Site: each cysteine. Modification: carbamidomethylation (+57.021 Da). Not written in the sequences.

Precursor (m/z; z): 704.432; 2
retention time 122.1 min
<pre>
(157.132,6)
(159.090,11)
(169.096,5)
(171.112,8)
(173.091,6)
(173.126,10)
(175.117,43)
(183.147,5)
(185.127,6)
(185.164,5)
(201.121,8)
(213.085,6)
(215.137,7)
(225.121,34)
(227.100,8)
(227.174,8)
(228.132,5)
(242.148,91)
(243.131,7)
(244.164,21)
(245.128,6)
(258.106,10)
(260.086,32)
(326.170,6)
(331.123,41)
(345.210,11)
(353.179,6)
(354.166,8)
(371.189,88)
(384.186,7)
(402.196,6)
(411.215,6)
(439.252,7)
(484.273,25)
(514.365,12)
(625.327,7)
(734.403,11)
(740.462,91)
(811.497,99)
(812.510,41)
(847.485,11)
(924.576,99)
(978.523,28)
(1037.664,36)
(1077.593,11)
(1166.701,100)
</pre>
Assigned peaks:
internal LA-CO	157.132
internal AP	169.096
y1	175.117
internal LA	185.127
internal EI-CO	215.137
b2-NH3	225.121
internal PE	227.100
internal IL	227.174
b2	242.148
internal EI	243.131
internal QE	258.106
b3-H2O	353.179
b3-NH3	354.166
b3	371.189
b4	484.273
y4	514.365
y6	740.462
y7	811.497
y8	924.576
y9	1037.664
y10	1166.701
Sequences that fit:
#1 LQEILAPEIIIR [0.99]
PTMs: none; Formula: C65H114N16O18; Matched intensity: 71%; Cleavages seen: 7 of 11; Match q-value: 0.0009; Residues the ladder does not order: L1-Q2, P7-E8

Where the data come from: The digesting enzyme was trypsin. Measured on Q Exactive.